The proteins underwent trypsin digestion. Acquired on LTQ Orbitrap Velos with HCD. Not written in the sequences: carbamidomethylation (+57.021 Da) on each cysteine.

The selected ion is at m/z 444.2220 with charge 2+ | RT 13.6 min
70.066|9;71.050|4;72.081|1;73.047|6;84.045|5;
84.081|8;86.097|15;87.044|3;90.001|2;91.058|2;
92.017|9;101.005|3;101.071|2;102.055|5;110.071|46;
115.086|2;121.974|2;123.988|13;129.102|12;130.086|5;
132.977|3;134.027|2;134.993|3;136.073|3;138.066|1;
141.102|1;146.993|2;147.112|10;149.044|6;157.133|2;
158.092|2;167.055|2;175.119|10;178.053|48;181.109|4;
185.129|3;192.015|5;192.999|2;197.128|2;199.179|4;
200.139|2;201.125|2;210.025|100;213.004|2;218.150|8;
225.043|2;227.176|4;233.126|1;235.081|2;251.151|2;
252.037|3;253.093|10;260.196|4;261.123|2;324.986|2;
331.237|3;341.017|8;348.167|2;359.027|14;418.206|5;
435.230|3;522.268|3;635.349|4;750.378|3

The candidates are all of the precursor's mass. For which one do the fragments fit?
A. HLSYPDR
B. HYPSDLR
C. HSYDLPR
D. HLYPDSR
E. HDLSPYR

(E)
Match counts for b and y ions: 3 for A, 2 for B, 2 for C, 3 for D and 6 for E.

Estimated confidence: 0.99
Fragment annotation:
110.071	immonium H
86.097	immonium L/I
175.119	y1
253.093	b2
70.066	immonium P
418.206	y3-NH3
635.349	y5
435.230	y3
750.378	y6
136.073	immonium Y
522.268	y4
348.167	b3-H2O
158.092	y1-NH3
235.081	b2-H2O